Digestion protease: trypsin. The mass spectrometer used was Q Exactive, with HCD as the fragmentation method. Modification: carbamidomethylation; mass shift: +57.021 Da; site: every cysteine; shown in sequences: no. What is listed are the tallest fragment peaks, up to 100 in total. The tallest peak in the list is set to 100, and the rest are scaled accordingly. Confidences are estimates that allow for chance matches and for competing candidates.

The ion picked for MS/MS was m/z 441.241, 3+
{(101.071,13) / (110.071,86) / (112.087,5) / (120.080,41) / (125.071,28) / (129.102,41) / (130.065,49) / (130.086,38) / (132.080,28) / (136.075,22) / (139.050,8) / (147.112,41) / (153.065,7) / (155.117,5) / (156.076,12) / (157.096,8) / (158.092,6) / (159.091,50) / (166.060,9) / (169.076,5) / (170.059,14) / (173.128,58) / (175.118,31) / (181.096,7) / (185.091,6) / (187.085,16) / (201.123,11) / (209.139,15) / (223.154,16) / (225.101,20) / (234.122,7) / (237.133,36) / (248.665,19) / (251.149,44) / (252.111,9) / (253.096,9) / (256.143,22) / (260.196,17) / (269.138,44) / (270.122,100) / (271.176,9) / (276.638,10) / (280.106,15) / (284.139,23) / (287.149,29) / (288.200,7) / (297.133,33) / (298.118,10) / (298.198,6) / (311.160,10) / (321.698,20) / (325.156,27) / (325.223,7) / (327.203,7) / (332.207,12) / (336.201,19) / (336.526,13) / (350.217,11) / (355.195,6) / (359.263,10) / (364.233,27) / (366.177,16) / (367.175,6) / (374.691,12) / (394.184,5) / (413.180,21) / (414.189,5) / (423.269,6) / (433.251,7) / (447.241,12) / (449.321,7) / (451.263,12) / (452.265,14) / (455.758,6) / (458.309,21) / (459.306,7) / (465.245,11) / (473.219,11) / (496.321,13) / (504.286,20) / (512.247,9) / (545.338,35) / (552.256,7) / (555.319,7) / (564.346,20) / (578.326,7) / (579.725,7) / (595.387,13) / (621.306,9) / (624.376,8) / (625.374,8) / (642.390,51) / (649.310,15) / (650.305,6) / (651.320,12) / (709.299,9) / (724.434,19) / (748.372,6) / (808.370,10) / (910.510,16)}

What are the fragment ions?
m/z 147.112: y1
m/z 260.196: y2
m/z 359.263: y3
m/z 496.321: y4
m/z 248.665: y4²⁺
m/z 595.387: y5
m/z 298.198: y5²⁺
m/z 724.434: y6
m/z 910.510: y7
m/z 455.758: y7²⁺
m/z 504.286: y8²⁺
m/z 336.526: y8³⁺
m/z 129.102: y1-H2O
m/z 130.086: y1-NH3
m/z 447.241: y7-NH3²⁺
m/z 297.133: b2-H2O
m/z 298.118: b2-NH3
m/z 394.184: b3-H2O
m/z 709.299: b5-H2O
m/z 808.370: b6-H2O
m/z 473.219: b7-H2O²⁺
m/z 101.071: a1
m/z 287.149: a2
m/z 336.201: internal VHV
m/z 350.217: internal HVI
m/z 366.177: internal EVH
m/z 413.180: internal PWE
m/z 465.245: internal EVHV
m/z 512.247: internal PWEV
m/z 552.256: internal WEVH
m/z 649.310: internal PWEVH
m/z 748.372: internal PWEVHV
m/z 110.071: imm H
m/z 159.091: imm W

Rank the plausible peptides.
QWPWEVHVIK
Chance of being right: 99%
Likely interfering peptide: TVLHLIPSGILR (3+), giving y1 175.118, b2 201.123, y2 288.200, b4 451.263, y4 458.309, y5 545.338, b5 564.346, y6 642.390